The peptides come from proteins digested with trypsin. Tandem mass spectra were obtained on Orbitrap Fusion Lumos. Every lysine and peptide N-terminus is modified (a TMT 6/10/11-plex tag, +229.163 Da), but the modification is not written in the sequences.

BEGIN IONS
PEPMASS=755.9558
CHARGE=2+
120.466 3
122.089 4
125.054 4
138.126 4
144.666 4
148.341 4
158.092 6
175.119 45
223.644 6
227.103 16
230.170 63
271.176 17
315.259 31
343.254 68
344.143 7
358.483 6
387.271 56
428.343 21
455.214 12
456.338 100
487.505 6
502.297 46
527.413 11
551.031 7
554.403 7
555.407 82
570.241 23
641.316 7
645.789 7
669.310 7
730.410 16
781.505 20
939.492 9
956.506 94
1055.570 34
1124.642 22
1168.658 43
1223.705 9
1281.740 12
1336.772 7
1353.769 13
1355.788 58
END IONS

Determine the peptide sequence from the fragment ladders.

Precursor at m/z 755.9558 and 2+, hence neutral mass 1509.897 Da.

y ions in order from the C-terminus, measured from water plus a proton (19.018):
y1 175.119: +156.101 = R
y3 387.271: +212.152 = a gap that fits L/I + V (order open)
y4 502.297: +115.026 = D
y6 730.410: +228.113 = a gap that fits D + L/I, or E + V, or M + P (order open)
y8 956.506: +226.096 = a gap that fits E + P (order open)
y9 1055.570: +99.064 = V
y10 1168.658: +113.088 = L/I
Last y ion to MH+: 342.25 = L/I with the terminal +229.16

b-ion series, N-terminus onward, starting at 1.007 (a proton):
b1 343.254: +342.247 = L/I with the terminal +229.16
b2 456.338: +113.084 = L/I
b3 555.407: +99.069 = V
b5 781.505: +226.098 = a gap that fits E + P (order open)
b? 1124.642: +343.137 = residues not identified by this step
b? 1223.705: +99.063 = V
From the final b ion to the full peptide (MH+, water subtracted): 269.19 = a gap that fits L/I + R (order open)

b 1223.705 plus y 175.119 differs from the neutral mass plus two protons by 113.09 = L/I

Result: LLV[gap 226.098][gap 228.113]DVLR, incomplete where a mass is shown. Leu and Ile weigh the same, so both are written L.

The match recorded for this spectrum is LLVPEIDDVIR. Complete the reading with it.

- PE: calculated 226.095, observed 226.098
- ID: calculated 228.111, observed 228.113
The peptide's calculated mass is 1509.897 Da.

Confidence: very strong
Fragment ions: {"158.09": "y1-NH3", "175.12": "y1", "227.10": "internal-PE", "230.17": "intact tag", "271.18": "y2-NH3", "315.26": "a1", "343.25": "b1", "344.14": "internal-IDD", "387.27": "y3", "428.34": "a2", "455.21": "internal-PEID", "456.34": "b2", "502.30": "y4", "527.41": "a3", "555.41": "b3", "570.24": "internal-PEIDD", "669.31": "internal-PEIDDV", "730.41": "y6", "781.51": "b5", "956.51": "y8", "1055.57": "y9", "1124.64": "b8", "1168.66": "y10", "1223.71": "b9"}